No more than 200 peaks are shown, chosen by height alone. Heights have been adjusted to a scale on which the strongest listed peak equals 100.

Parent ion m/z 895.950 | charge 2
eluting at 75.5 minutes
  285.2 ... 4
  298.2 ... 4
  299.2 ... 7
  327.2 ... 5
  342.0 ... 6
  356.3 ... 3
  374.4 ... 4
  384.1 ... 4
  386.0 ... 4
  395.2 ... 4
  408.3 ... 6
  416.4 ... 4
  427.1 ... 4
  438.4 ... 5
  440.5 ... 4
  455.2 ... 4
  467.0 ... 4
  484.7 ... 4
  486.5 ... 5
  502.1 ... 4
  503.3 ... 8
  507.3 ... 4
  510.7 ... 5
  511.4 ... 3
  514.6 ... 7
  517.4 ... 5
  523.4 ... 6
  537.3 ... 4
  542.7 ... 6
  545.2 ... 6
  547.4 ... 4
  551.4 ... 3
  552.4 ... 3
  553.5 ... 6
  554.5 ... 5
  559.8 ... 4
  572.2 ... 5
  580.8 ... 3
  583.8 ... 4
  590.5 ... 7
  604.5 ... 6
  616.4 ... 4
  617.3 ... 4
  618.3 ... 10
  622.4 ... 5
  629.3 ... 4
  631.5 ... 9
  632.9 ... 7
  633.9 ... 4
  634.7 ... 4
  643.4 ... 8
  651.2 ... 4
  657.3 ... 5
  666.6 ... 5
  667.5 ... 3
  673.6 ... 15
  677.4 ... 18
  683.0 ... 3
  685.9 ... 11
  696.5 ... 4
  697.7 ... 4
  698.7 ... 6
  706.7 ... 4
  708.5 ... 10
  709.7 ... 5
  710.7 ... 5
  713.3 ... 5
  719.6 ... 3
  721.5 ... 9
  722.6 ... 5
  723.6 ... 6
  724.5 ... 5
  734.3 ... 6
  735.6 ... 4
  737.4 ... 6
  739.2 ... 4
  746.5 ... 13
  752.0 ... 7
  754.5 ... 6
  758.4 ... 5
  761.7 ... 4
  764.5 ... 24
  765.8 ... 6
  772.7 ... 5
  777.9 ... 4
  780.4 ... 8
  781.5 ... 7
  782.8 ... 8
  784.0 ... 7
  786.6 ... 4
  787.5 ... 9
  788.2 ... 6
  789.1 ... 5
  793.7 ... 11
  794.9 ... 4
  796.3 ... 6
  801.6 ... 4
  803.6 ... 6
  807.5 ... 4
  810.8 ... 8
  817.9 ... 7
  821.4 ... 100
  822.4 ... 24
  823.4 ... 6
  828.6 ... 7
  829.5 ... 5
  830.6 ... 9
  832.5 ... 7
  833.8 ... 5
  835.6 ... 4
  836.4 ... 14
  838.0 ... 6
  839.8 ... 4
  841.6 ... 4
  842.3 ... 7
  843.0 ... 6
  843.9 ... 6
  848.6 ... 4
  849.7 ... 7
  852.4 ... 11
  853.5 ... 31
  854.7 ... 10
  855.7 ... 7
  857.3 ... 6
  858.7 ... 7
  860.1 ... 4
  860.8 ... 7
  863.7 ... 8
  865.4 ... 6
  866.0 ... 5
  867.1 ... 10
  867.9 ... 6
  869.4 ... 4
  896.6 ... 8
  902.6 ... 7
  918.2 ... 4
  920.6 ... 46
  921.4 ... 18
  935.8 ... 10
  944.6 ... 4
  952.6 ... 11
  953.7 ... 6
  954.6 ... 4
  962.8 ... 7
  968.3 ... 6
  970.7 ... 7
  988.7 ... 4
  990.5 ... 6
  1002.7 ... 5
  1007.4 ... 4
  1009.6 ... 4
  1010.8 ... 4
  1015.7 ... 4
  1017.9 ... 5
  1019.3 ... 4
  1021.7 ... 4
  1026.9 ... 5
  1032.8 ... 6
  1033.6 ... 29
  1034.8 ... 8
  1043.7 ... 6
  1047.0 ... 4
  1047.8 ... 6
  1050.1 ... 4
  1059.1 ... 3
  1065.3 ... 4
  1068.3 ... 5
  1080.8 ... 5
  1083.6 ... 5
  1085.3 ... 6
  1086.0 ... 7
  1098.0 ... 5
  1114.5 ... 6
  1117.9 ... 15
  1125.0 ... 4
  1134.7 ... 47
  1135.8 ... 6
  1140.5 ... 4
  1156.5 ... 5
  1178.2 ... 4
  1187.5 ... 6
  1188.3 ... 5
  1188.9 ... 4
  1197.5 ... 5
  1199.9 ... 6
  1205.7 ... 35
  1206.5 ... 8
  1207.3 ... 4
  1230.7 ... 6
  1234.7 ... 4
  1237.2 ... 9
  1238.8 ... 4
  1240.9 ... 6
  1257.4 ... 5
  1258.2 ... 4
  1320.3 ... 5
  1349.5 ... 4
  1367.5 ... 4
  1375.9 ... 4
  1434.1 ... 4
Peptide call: VSDNGLATLVGSSSSGPSR
Match probability: 99%
Modified residues: none
Formula: C72H123N23O30
Calculated monoisotopic mass: 1789.8806 Da
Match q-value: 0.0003
Observed mass: 1789.885 Da
Peak annotations:
| m/z | ion |
|---|---|
| 455.2 | b5-18 |
| 503.3 | y5 |
| 657.3 | b7 |
| 677.4 | y7 |
| 746.5 | y8-18 |
| 758.4 | b8 |
| 764.5 | y8 |
| 821.4 | y9 |
| 822.4 | y9 M+1 |
| 853.5 | b9-18 |
| 854.7 | b9-18 M+1 |
| 920.6 | y10 |
| 921.4 | y10 M+1 |
| 952.6 | b10-18 |
| 953.7 | b10-18 M+1 |
| 970.7 | b10 |
| 1009.6 | b11-18 |
| 1033.6 | y11 |
| 1134.7 | y12 |
| 1135.8 | y12 M+1 |
| 1205.7 | y13 |
| 1206.5 | y13 M+1 |

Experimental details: The study's record names Triticum aestivum and [Pennisetum] glaucum subsp. monodii. SDS/phenol protein extraction, SDS-PAGE pre-fractionation, in-gel trypsin digestion; 1 µg peptides on EASY-Spray C18 50 cm column, 90 min gradient, nESI-MS/MS on LTQ Orbitrap Elite, top-20 CID data-dependent acquisition; NSAF label-free quantification. Experimental condition: extract: total protein, SDS-PAGE pre-fractionated, in-gel tryptic digest. Digestion of the proteins employed trypsin. The measurements used LTQ Orbitrap Elite as the mass spectrometer and CID for fragmentation. Fragment m/z values are accurate only to about 0.5.